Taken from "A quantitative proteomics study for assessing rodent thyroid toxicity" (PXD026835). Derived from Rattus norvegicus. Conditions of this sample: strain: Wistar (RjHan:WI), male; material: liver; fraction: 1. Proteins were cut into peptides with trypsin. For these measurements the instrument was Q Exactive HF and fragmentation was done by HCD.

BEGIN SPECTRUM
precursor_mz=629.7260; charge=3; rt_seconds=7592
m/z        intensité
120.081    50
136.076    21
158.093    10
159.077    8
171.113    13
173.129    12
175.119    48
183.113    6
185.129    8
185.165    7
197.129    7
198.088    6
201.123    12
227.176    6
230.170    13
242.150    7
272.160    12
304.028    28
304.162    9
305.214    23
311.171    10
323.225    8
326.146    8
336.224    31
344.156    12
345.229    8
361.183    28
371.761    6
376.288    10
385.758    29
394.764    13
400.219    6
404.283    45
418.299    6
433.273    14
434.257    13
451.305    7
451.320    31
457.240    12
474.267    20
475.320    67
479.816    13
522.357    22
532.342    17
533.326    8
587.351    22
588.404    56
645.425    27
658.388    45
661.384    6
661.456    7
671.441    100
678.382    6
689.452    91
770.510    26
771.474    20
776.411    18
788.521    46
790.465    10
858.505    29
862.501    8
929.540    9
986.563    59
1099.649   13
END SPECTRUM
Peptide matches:
- [TMTpro]-VALTVLGASLALLGER: 0.99
Mods: a TMTpro tag on the N-terminus; Formula: C79[13C]7H152N20[15N]2O24; Monoisotopic mass: 1886.1525 Da; Intensity explained: 66%; Cleavages seen: 15 of 15; Source protein: Serum paraoxonase/lactonase 3 (Pon3, Q68FP2); Residues: 5-20; Residues the ladder does not order: none
What each peak is:
b4-H2O: 671.441
b4: 689.452
b2: 475.320
y10: 986.563
b3: 588.404
y1: 175.119
b5: 788.521
b1: 404.283
y6: 658.388
y8: 858.505
y3: 361.183
b5-H2O: 770.510
cleaved tag: 305.214
y5: 587.351
y4: 474.267
y7: 771.474
int. LG: 171.113
y11: 1099.649
y3-NH3: 344.156
y4-NH3: 457.240
int. TV-CO: 173.129
int. TV: 201.123
int. ASL: 272.160
a1: 376.288
y1-NH3: 158.093
y9: 929.540
y2: 304.162
int. AL: 185.129
int. AS: 159.077
int. LGA: 242.150
a4: 661.456
int. LL: 227.176
int. TV-H2O: 183.113